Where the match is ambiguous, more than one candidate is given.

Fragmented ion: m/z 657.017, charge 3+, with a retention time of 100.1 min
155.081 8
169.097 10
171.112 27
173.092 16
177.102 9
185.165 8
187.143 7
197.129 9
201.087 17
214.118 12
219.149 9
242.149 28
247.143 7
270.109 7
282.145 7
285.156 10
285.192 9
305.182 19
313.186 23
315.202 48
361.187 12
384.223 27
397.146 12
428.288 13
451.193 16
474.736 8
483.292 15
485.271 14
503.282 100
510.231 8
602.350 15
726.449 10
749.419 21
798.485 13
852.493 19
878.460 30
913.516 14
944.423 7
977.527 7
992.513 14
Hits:
1) AVAAAVLGD(-18.01)GNAVEFVPTTGK (prob. 80%)
2) something unlisted (prob. 20%)
Ion assignments:
ion	m/z
y3	305.182
y5	503.282
y6	602.350
y7	749.419
y8	878.460
y9	977.527
b2	171.112
b3	242.149
b4	313.186
b5	384.223
b6	483.292
b12	992.513
y5-H2O	485.271
a4	285.192
internal VP	197.129
internal AAA	214.118
internal FV-CO	219.149
internal FV	247.143
internal NAV	285.156

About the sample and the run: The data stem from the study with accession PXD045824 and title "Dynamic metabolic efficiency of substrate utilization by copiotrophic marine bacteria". Species listed for the study: Alteromonas macleodii and Ruegeria pomeroyi DSS-3. Recorded for this sample: strain: DSS-3; material: cells; medium: acetate. Enzymatic digestion was performed using trypsin. The instrument in this experiment was Orbitrap Fusion.